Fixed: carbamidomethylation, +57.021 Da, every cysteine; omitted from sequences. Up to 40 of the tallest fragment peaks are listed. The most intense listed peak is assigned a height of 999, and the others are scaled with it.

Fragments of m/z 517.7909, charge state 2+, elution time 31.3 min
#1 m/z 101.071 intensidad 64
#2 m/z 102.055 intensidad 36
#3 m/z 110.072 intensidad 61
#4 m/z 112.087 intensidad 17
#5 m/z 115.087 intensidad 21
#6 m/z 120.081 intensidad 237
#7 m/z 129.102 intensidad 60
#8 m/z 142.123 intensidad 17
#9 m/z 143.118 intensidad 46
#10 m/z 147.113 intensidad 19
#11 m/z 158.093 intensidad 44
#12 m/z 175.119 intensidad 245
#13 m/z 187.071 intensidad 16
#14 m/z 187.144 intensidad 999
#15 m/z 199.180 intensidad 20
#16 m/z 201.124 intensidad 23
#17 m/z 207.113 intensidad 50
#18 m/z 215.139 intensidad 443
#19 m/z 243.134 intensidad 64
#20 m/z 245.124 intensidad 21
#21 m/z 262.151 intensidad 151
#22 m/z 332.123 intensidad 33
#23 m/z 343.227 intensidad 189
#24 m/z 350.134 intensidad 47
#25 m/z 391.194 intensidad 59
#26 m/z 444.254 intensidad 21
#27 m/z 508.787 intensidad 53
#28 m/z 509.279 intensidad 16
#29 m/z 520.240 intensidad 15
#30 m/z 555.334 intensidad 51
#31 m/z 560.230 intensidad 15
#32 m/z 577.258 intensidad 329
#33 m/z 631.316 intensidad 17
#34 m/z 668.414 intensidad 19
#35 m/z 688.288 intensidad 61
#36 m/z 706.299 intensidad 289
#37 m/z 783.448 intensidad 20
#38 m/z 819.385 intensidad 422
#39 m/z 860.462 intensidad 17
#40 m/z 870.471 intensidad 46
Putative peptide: TILPNPHSR, weak; alternatively FSDIQIRR, very weak
Observed mass: 1033.567 Da
Peak annotations (best match):
#1 m/z 101.071 intensidad 64 unassigned
#2 m/z 102.055 intensidad 36 unassigned
#3 m/z 110.072 intensidad 61 Imm-H
#4 m/z 112.087 intensidad 17 Imm-R-NH3
#5 m/z 115.087 intensidad 21 unassigned
#6 m/z 120.081 intensidad 237 unassigned
#7 m/z 129.102 intensidad 60 unassigned
#8 m/z 142.123 intensidad 17 unassigned
#9 m/z 143.118 intensidad 46 unassigned
#10 m/z 147.113 intensidad 19 unassigned
#11 m/z 158.093 intensidad 44 y1-NH3
#12 m/z 175.119 intensidad 245 y1
#13 m/z 187.071 intensidad 16 unassigned
#14 m/z 187.144 intensidad 999 a2
#15 m/z 199.180 intensidad 20 unassigned
#16 m/z 201.124 intensidad 23 unassigned
#17 m/z 207.113 intensidad 50 unassigned
#18 m/z 215.139 intensidad 443 b2
#19 m/z 243.134 intensidad 64 unassigned
#20 m/z 245.124 intensidad 21 y2-NH3
#21 m/z 262.151 intensidad 151 y2
#22 m/z 332.123 intensidad 33 unassigned
#23 m/z 343.227 intensidad 189 unassigned
#24 m/z 350.134 intensidad 47 unassigned
#25 m/z 391.194 intensidad 59 unassigned
#26 m/z 444.254 intensidad 21 unassigned
#27 m/z 508.787 intensidad 53 precursor-H2O^2
#28 m/z 509.279 intensidad 16 precursor-NH3^2
#29 m/z 520.240 intensidad 15 unassigned
#30 m/z 555.334 intensidad 51 unassigned
#31 m/z 560.230 intensidad 15 unassigned
#32 m/z 577.258 intensidad 329 unassigned
#33 m/z 631.316 intensidad 17 unassigned
#34 m/z 668.414 intensidad 19 unassigned
#35 m/z 688.288 intensidad 61 unassigned
#36 m/z 706.299 intensidad 289 unassigned
#37 m/z 783.448 intensidad 20 unassigned
#38 m/z 819.385 intensidad 422 unassigned
#39 m/z 860.462 intensidad 17 b8
#40 m/z 870.471 intensidad 46 unassigned

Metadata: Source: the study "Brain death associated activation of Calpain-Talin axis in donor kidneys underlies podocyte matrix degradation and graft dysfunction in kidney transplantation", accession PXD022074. Sample species: Homo sapiens. Sample conditions: run type: fraction series; material: kidney cortex biopsy, pooled; fraction: gel slice 07. Digestion enzyme: trypsin. The instrument in this experiment was Q Exactive HF.